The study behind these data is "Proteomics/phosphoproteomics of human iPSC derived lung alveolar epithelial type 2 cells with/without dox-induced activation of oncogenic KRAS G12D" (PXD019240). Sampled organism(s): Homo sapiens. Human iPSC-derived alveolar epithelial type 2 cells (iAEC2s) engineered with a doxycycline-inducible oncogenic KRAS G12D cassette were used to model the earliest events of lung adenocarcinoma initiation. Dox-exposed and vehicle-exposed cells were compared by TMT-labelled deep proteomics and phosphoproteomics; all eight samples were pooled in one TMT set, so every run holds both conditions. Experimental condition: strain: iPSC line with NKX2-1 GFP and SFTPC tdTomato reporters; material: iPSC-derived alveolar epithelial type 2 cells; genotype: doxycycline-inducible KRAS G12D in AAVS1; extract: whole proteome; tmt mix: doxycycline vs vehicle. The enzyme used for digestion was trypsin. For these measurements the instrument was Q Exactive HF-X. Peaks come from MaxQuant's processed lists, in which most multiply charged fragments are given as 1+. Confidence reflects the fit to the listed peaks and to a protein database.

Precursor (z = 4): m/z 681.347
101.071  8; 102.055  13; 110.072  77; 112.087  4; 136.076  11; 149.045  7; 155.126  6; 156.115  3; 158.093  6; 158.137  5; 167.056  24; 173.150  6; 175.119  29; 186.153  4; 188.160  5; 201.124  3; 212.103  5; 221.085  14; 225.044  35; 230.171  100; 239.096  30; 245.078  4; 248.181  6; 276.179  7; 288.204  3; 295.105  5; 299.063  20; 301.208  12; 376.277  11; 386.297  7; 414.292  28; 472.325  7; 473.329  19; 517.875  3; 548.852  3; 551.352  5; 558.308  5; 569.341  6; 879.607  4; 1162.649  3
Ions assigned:
175.119 → y1
288.204 → y2
472.325 → y4
301.208 → b1
414.292 → b2
551.352 → b3
276.179 → b3++
158.093 → y1-NH3
569.341 → y5-H2O
386.297 → a2
101.071 → imm. Q
102.055 → imm. E
110.072 → imm. H
112.087 → imm. R-NH3
136.076 → imm. Y
230.171 → whole tag
Call: (tmt)-AIHEQM(ox)NC(cam)K(tmt)EYQEDLALR (prob. 0.90)
Calculated mass: 2721.3620 Da
Source protein: RanBP-type and C3HC4-type zinc finger-containing protein 1 (RBCK1, Q9BYM8)
Position in protein: 404-421
Taxon: Homo sapiens